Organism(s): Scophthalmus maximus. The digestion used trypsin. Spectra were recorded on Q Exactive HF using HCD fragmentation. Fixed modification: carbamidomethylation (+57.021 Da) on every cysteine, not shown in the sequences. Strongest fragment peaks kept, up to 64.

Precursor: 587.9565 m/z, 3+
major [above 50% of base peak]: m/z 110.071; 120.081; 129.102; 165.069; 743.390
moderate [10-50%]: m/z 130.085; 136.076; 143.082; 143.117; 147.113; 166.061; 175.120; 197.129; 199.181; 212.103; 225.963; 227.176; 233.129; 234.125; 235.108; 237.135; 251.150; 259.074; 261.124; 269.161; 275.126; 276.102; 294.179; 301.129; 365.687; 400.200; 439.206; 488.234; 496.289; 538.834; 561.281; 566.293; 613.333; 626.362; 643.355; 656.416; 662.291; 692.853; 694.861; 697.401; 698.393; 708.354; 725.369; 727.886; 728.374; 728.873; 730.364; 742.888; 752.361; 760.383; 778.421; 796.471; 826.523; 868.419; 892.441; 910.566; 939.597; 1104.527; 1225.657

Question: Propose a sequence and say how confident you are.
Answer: HHILNDM(ox)NQFNLHL, 99%

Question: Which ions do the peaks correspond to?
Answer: y(2) at 269.161, y(4) at 496.289, y(5) at 643.355, b(2) at 275.126, b(4) 2+ at 251.150, b(6) at 730.364, b(6) 2+ at 365.687, b(7) 2+ at 439.206, imm H at 110.071, imm F at 120.081

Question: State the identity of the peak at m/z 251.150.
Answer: The peak at m/z 251.150 is the ion b(4) 2+, which here means the first 4 residues (HHIL), charge 2+.

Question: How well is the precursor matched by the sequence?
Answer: The m/z should be 587.9545 in theory, so the error is +3.4 ppm.

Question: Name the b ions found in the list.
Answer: b2, b4, b6 and b7.